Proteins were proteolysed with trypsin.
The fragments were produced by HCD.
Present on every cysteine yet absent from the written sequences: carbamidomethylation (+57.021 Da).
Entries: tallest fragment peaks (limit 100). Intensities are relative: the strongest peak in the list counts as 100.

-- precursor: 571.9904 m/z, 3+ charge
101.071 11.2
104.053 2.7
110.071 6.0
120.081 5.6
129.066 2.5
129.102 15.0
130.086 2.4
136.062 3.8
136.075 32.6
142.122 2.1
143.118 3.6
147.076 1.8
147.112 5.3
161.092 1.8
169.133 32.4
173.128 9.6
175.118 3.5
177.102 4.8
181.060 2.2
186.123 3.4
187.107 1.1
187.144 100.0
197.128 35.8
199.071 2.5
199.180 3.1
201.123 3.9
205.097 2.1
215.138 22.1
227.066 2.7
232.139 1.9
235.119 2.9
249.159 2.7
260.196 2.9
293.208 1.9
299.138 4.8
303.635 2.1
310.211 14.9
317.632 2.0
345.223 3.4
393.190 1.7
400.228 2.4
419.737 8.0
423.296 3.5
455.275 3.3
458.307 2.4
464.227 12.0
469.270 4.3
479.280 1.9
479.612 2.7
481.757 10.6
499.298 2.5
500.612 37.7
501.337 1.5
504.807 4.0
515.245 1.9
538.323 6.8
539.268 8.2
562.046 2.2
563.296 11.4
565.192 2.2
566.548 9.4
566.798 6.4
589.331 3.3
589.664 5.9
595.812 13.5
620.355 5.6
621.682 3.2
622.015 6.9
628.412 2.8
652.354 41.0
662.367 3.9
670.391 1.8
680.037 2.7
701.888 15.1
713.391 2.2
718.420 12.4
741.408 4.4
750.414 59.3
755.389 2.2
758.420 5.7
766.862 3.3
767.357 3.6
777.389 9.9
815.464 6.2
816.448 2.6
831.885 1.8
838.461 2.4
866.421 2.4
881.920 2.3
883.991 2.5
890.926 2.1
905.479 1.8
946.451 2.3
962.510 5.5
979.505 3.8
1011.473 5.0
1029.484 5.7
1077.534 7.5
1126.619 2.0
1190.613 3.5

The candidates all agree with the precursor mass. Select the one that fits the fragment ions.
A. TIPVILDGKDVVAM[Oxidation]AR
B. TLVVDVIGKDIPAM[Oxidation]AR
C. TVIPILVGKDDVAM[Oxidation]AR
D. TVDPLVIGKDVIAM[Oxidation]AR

Answer: A

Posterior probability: 99%
Interpreted peaks: 104.053 Imm-M, 175.118 y1+, 186.123 internal GK, 187.144 a2+, 197.128 b2-H2O+, 215.138 b2+, 310.211 internal IPV, 393.190 y3+, 400.228 y4-CH4SO+, 423.296 internal IPVI, 464.227 y4+, 481.757 y9++, 499.298 y5-CH4SO+, 500.612 y14+++, 538.323 internal PVILD, 539.268 y10++, 563.296 y5+, 595.812 y11++, 620.355 y12-CH4SO++, 652.354 y12++, 662.367 y6+, 701.888 y13++, 713.391 y7-CH4SO+, 718.420 y14-CH4SO++, 741.408 y14-H2O++, 750.414 y14++, 777.389 y7+, 905.479 y8+, 962.510 y9+, 1077.534 y10+, 1126.619 y11-CH4SO+, 1190.613 y11+